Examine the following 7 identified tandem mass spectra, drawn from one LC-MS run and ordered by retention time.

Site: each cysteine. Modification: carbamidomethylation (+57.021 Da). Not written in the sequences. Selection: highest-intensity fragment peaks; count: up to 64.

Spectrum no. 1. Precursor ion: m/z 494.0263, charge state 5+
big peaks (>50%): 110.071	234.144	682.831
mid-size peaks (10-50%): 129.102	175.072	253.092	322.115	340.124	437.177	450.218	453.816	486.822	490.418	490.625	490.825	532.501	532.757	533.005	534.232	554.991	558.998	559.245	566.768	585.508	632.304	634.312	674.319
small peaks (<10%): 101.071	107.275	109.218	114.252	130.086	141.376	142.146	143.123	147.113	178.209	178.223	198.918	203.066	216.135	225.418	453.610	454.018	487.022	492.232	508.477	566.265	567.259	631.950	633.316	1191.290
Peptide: SDHPPSHDTQPGEHQKTHTDSK (0.90)
Cleavage: one end was not made by the enzyme
Order taken from the database: S1-D2, S6-Q10, P11-H18, T19-D20
Fragment ions:
101.071: imm(Q)
110.071: imm(H)
129.102: y1-H2O
130.086: y1-NH3
147.113: y1
175.072: a2
203.066: b2
216.135: y2-H2O
234.144: y2
253.092: int DH
322.115: b3-H2O
340.124: b3
437.177: b4
450.218: y4
453.610: y20^5
453.816: y20^5 M+1
454.018: y20^5 M+2
490.625: p-NH3^5
490.825: p-NH3^5 M+1
532.757: y9-NH3^2
534.232: b5
674.319: y12-NH3^2
682.831: y12^2

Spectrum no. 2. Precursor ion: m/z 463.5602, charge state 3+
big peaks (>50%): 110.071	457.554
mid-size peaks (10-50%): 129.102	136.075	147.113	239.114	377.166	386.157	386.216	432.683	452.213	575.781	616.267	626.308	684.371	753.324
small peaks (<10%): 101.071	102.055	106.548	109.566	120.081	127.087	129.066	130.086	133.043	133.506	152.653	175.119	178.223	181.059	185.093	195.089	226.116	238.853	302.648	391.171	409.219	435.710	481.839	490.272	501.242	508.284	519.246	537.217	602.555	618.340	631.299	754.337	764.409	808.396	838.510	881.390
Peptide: HTLGVQHDDNPR (0.99)
Cleavage: one end was not made by the enzyme
Order taken from the database: N10-P11
Fragment ions:
101.071: imm(Q)
110.071: imm(H)
175.119: y1
185.093: y3-NH3^2
239.114: b2
377.166: y6^2
386.216: y3
409.219: b4
432.683: y7-NH3^2
435.710: b8-H2O^2
457.554: p-H2O^3
490.272: b5-H2O
501.242: y4
508.284: b5
519.246: y9^2
575.781: y10^2
616.267: y5
618.340: b6-H2O
626.308: y11^2
753.324: y6
754.337: y6 M+1
881.390: y7

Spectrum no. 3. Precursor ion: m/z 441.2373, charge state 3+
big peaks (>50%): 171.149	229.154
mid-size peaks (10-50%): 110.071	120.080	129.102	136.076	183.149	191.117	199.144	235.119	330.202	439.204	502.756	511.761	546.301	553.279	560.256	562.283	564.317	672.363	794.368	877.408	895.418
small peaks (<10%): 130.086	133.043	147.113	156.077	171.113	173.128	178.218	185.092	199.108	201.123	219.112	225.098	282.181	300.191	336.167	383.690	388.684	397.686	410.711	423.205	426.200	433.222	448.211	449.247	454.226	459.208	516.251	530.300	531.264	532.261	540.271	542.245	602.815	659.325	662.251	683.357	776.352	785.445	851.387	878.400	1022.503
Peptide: VVTPSHHPHTPL (0.85) or something unlisted (0.15)
Cleavage: one end was not made by the enzyme
Order taken from the database: P4-H7, P8-H9, P11-L12
Fragment ions:
110.071: imm(H)
171.113: int TP-CO
171.149: a2
173.128: int VT-CO
185.092: int PS
199.108: int TP
199.144: b2
201.123: int VT
225.098: int SH
229.154: y2
235.119: int HP
282.181: b3-H2O
300.191: b3
330.202: y3
336.167: int PHT
410.711: y7-H2O^2
433.222: int PHTP
449.247: y4-H2O
454.226: y8-H2O^2
459.208: int PSHH
502.756: y9-H2O^2
511.761: y9^2
546.301: y5-H2O
553.279: y10-H2O^2
562.283: y10^2
564.317: y5
602.815: y11-H2O^2
683.357: y6-H2O

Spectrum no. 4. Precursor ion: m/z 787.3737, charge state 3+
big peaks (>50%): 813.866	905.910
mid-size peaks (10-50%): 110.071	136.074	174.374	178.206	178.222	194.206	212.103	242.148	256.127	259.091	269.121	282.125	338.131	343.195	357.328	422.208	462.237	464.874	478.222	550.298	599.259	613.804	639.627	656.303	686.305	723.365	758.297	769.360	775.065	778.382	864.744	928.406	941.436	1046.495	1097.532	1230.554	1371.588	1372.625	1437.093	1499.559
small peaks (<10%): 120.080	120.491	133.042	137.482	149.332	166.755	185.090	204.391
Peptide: GPNPLAPSPSAPSTSAGLGDCNHR (0.90)
Cleavage: one end was not made by the enzyme
Order taken from the database: G1-N3, P4-L5, P7-S8, P9-A11, P12-A16, G17-L18, G19-R24
Fragment ions:
110.071: imm(H)
133.042: imm(C(cam))
185.090: int PS
212.103: int PN
242.148: int AGL
256.127: int APS
269.121: b3
462.237: b5-NH3
550.298: b6
686.305: y13^2
758.297: y6
813.866: y16^2
905.910: y18^2
928.406: y8
941.436: y19^2
1046.495: y21^2
1371.588: y13

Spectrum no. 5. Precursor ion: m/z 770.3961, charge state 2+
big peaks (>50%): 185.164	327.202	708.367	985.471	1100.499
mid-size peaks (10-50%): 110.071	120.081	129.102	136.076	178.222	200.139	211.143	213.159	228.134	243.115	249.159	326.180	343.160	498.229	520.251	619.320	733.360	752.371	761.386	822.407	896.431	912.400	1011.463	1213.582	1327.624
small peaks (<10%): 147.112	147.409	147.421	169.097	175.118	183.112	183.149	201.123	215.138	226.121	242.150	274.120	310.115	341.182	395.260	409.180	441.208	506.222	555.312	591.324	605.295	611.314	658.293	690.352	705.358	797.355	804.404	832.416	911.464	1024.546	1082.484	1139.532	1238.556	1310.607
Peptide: VLNLDYNPLGDHVA (0.99)
Cleavage: one end was not made by the enzyme
Order taken from the database: V1-L2, H12-A14
Fragment ions:
110.071: imm(H)
136.076: imm(Y)
183.149: int PL-CO
185.164: a2
200.139: int LN-CO
211.143: int PL
213.159: b2
228.134: int LN
310.115: int GDH
326.180: y3
327.202: b3
343.160: int NLD
409.180: int GDHV
441.208: y4
498.229: y5
506.222: int NLDY
520.251: int PLGDH
555.312: b5
611.314: y6
619.320: int PLGDHV
690.352: y7-H2O
708.367: y7
761.386: p-H2O^2
804.404: y8-H2O
822.407: y8
832.416: b7
911.464: b8-H2O
985.471: y9
1024.546: b9-H2O
1082.484: y10-H2O
1100.499: y10
1213.582: y11
1310.607: y12-NH3
1327.624: y12

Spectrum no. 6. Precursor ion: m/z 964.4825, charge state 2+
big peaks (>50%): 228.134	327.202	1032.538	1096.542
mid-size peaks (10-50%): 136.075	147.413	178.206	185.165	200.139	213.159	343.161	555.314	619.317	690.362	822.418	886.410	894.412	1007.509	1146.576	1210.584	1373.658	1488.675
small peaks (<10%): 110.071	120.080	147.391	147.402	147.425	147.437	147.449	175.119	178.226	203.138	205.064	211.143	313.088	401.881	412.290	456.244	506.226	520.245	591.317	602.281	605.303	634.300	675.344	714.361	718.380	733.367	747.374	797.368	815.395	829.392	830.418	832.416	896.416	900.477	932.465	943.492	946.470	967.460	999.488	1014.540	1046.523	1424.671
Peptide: VLNLDYNPLGDHVAGM[+15.9949]LA (0.99)
Cleavage: one end was not made by the enzyme
Order taken from the database: V1-L2, H12-M16, L17-A18
Fragment ions:
110.071: imm(H)
136.075: imm(Y)
185.165: a2
200.139: int LN-CO
203.138: y2
205.064: int GM[+15.9949]
211.143: int PL
213.159: b2
228.134: int LN
327.202: b3
343.161: int NLD
456.244: int LNLD
506.226: int NLDY
520.245: int PLGDH
555.314: b5
619.317: int PLGDHV
714.361: y7
718.380: b6
815.395: b7-NH3
822.418: y9-CH4SO
829.392: y8
832.416: b7
886.410: y9
999.488: y10
1032.538: y11-CH4SO
1096.542: y11
1146.576: y12-CH4SO
1210.584: y12
1373.658: y13
1424.671: y14-CH4SO
1488.675: y14

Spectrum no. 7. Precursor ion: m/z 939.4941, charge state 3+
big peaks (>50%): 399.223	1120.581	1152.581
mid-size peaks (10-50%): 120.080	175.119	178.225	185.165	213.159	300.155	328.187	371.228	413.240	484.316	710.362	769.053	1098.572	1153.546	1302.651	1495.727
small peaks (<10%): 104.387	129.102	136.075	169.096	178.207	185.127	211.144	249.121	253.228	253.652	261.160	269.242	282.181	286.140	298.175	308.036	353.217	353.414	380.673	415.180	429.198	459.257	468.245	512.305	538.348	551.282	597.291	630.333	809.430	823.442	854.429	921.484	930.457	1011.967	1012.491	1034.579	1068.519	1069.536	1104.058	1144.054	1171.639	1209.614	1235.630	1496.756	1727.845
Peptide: LVDAIPALADELVMEHGNLM[+15.9949]EHLLR selected as M+1 (0.90)
Order taken from the database: L1-V2, A9-E11, L12-V13, M14-E15, G17-E21, H22-L24
Fragment ions:
169.096: int PA
175.119: y1
185.127: int AI
185.165: a2
211.144: int IP
213.159: b2
261.160: y4-NH3^2
282.181: int AIP
286.140: int VDA
300.155: int DAI
328.187: b3
353.217: int AIPA
371.228: a4
399.223: b4
429.198: int LADE
468.245: int PALAD
484.316: a5
512.305: b5
538.348: y4
597.291: int PALADE
854.429: y14^2
1011.967: y17^2
1034.579: y9-CH4SO
1068.519: y18^2
1098.572: y9
1104.058: y19^2
1120.581: y20-CH4SO^2
1144.054: y20-NH3^2
1152.581: y20^2
1171.639: y10-CH4SO
1235.630: y10
1495.727: y12

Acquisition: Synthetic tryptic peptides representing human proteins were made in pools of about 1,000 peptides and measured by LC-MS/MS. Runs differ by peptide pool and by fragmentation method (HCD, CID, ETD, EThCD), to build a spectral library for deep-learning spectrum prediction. Conditions of this sample: run type: standard; material: synthetic tryptic peptide pool. These are HCD spectra acquired on Orbitrap Fusion ETD. Sample: chemically synthesised peptides.